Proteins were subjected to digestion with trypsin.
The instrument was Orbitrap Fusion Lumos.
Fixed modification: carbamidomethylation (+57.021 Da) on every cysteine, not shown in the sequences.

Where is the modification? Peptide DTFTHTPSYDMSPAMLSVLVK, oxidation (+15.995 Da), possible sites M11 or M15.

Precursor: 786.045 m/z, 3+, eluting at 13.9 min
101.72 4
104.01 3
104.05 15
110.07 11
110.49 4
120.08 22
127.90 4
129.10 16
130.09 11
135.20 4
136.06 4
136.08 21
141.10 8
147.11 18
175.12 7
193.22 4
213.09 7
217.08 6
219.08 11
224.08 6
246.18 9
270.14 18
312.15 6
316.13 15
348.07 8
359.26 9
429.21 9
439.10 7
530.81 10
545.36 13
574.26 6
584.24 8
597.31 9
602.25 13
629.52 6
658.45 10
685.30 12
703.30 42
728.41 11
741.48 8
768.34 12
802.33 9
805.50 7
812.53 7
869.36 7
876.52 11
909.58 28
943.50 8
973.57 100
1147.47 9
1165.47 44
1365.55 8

Modification site M15, peptide DTFTHTPSYDMSPAM(ox)LSVLVK. Looking at y10(2+) at 530.81, y8 at 876.52 and y9 at 973.57, the match is with M15, not with M11.

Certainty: almost certain, 99%
Fragment assignments: 104.05 imm(M); 110.07 imm(H); 120.08 imm(F); 129.10 y1-18; 130.09 y1-17; 136.08 imm(Y); 147.11 y1; 217.08 b2; 219.08 int MS; 246.18 y2; 316.13 int MSP; 359.26 y3; 429.21 int PAM(ox)L; 530.81 y10(2+); 545.36 y5; 574.26 a5; 584.24 b5-18; 602.25 b5; 658.45 y6; 703.30 b6; 741.48 y7-64; 876.52 y8; 909.58 y9-64; 973.57 y9; 1147.47 b10-18; 1165.47 b10; 1365.55 b12-18